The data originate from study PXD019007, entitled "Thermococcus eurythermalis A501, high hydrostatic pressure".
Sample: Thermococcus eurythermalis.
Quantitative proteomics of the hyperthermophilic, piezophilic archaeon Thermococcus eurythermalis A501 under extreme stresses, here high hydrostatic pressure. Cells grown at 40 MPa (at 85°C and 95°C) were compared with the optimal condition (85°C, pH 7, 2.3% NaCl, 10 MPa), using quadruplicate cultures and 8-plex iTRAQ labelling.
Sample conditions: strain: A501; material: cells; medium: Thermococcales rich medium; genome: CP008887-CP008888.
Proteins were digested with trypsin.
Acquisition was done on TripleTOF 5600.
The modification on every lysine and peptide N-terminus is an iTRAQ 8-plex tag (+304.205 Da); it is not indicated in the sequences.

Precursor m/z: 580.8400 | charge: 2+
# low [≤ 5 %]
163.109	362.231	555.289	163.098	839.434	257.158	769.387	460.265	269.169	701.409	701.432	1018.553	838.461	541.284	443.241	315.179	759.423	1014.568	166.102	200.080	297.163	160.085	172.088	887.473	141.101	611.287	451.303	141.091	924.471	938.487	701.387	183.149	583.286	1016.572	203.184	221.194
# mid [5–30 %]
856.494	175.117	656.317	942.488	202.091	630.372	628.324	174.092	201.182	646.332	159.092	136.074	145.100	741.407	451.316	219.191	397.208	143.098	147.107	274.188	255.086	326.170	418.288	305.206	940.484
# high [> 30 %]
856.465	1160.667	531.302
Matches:
1) PIDAWVR, 99%
Mods: only the fixed ones; Elemental formula: C47[13C]7H85N14[15N]O13; Theoretical neutral mass: 1159.6656 Da; Bond coverage: 6 of 6; Protein's organism: Thermococcus eurythermalis; Precursor neutral mass: 1159.665 Da; Residues whose order the peaks leave open: none
Explained peaks: p 1160.667, y4 531.302, y1 175.117, b3 630.372, y5-H2O 628.324, y5 646.332, imm(W) 159.092, y6-H2O 741.407, y2 274.188, y2-NH3 257.158, y3 460.265, b4 701.409, y3-NH3 443.241, y6 759.423